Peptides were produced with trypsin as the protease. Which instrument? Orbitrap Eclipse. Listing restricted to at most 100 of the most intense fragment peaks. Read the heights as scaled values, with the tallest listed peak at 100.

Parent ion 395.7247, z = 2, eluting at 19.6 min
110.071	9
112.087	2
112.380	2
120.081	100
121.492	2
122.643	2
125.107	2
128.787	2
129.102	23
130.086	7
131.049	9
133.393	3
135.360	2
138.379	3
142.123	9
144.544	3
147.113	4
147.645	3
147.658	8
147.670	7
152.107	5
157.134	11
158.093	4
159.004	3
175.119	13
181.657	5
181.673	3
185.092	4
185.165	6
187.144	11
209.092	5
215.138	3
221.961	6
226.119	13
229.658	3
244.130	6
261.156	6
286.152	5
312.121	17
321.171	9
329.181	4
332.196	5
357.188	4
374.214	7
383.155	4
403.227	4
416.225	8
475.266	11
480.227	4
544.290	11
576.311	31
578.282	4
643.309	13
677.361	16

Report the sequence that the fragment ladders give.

The uncharged mass of the precursor at m/z 395.7247 (2+) is 789.435 Da.

The y series goes from the C-terminus, and its starting value is water plus a proton (19.018):
y1 175.119: +156.101 = R
y3 374.214: +199.095 = a gap consistent with A + Q
y4 475.266: +101.052 = T
y5 576.311: +101.045 = T
y6 677.361: +101.050 = T
Taking the last y ion from MH+ leaves 113.08 = L/I

What the steps support is LTTT<gap 199.095>R; they leave the rest open. Read L as L or I.

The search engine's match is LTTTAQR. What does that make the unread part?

199.095 = AQ (calculated 199.096)
The peptide's calculated mass is 789.434 Da.

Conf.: firm
Identified fragments: y1 at 175.119, y3 at 374.214, y4 at 475.266, y5 at 576.311, y6 at 677.361, b2 at 215.138, y1-NH3 at 158.093, y2-NH3 at 286.152, y3-NH3 at 357.188, a2 at 187.144, immonium R-NH3 at 112.087